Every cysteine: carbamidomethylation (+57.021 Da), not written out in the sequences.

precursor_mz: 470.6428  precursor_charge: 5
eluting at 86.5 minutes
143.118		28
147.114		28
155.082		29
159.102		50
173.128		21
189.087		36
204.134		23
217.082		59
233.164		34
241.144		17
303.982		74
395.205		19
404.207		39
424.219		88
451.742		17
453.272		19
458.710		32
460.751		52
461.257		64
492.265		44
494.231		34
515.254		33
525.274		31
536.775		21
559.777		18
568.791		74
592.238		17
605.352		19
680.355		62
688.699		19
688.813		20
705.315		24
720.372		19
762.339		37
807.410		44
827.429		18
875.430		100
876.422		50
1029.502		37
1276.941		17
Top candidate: AVE[Dehydrated]HLDDLPGALSELSDLHAHK
Certainty: unlikely
Could also be: AVEHLD[Dehydrated]DLPGALSELSDLHAHK (unlikely); AVEHLDD[Dehydrated]LPGALSELSDLHAHK (unlikely)
The peaks do not settle the modification site.
Observed mass: 2348.178 Da
Marked peaks (best match): [(143.118, "a2+"), (147.114, "y1+"), (155.082, "internal-PG"), (189.087, "internal-SE-CO"), (217.082, "internal-SE"), (395.205, "y7-H2O++"), (404.207, "y7++"), (451.742, "y8-H2O++"), (460.751, "y8++"), (492.265, "y4+"), (515.254, "b10++"), (525.274, "y9++"), (559.777, "y10-H2O++"), (568.791, "y10++"), (605.352, "y5+"), (680.355, "y13-H2O++"), (720.372, "y6+"), (762.339, "b7+"), (807.410, "y7+"), (875.430, "b8+"), (1029.502, "b10+")]

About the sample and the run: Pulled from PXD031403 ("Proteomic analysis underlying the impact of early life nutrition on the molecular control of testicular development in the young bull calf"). Sample: Bos taurus. Sample conditions: material: testes parenchyma. The proteins had been digested by trypsin. MS/MS on Q Exactive, fragmentation by HCD.